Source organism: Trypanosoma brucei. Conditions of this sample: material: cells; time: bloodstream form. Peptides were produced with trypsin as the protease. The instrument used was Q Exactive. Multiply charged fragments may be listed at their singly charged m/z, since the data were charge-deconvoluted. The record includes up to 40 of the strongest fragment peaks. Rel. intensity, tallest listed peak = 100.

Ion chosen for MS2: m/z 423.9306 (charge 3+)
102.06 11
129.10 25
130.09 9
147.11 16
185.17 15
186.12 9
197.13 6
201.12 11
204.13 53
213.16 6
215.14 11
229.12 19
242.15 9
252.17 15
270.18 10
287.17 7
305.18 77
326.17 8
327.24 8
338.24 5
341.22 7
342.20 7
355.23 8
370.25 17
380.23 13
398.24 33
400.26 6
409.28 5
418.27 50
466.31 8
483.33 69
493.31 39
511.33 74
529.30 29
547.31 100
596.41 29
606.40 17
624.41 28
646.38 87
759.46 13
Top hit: (+27.99)-KLAGILVELTGK - 75% / K(+27.99)LAGILVELTGK - 10%
The peaks do not settle the modification site.
Taxon: Escherichia coli
Measured neutral mass: 1268.770 Da
Peak identities (first sequence): 102.06 is imm E | 129.10 is a1 | 130.09 is y1-NH3 | 147.11 is y1 | 185.17 is internal-LV-CO | 186.12 is y2-H2O | 197.13 is internal-LT-H2O | 201.12 is y4-NH3 2+ | 204.13 is y2 | 213.16 is internal-LV | 215.14 is internal-LT | 229.12 is internal-VE | 242.15 is internal-LAG | 252.17 is b2-H2O | 270.18 is b2 | 287.17 is y3-H2O | 305.18 is y3 | 341.22 is b3 | 342.20 is internal-LVE | 355.23 is internal-LAGI | 370.25 is a4 | 398.24 is b4 | 400.26 is y4-H2O | 418.27 is y4 | 483.33 is a5 | 493.31 is b5-H2O | 511.33 is b5 | 529.30 is y5-H2O | 547.31 is y5 | 596.41 is a6 | 606.40 is b6-H2O | 624.41 is b6 | 646.38 is y6 | 759.46 is y7